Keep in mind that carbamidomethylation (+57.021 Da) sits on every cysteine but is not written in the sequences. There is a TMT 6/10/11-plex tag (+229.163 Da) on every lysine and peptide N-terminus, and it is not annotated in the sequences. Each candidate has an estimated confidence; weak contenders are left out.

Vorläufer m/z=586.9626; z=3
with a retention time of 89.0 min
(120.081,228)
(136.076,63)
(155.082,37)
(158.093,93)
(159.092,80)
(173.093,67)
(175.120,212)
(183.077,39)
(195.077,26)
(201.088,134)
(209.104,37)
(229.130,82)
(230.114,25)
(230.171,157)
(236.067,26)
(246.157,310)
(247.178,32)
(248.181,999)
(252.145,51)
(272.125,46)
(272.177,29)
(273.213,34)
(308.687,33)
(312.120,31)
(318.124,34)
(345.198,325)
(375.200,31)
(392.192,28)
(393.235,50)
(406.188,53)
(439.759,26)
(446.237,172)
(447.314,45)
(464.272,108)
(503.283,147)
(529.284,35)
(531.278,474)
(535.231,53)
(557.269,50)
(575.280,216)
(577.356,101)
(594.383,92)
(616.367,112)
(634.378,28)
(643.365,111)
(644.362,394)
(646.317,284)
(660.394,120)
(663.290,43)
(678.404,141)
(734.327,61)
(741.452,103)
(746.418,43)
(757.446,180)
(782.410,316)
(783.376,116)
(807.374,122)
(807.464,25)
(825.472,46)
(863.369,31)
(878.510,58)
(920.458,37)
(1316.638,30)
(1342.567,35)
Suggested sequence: YALTFAEAQEACR - 0.99
Calculated mass: 1757.8610 Da | Error: +2.8 ppm | From protein: Neurocan core protein (Ncan, P55066) | Position in protein: 170-182 | Observed mass: 1757.866 Da | Order taken from the database: A11-C12
Fragment matches:
120.08 imm(F)
136.08 imm(Y)
158.09 y1-NH3
175.12 y1
230.17 cleaved tag
272.13 internal AEA
318.12 y2-NH3
393.24 b1
406.19 y3
464.27 b2
535.23 y4
577.36 b3
660.39 b4-H2O
663.29 y5
678.40 b4
734.33 y6
807.46 b5-H2O
825.47 b5
863.37 y7

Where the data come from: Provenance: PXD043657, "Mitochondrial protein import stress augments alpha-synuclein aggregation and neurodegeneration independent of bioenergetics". This one is from Mus musculus. The peptides result from digestion with trypsin. Analysis was carried out on Orbitrap Fusion Lumos.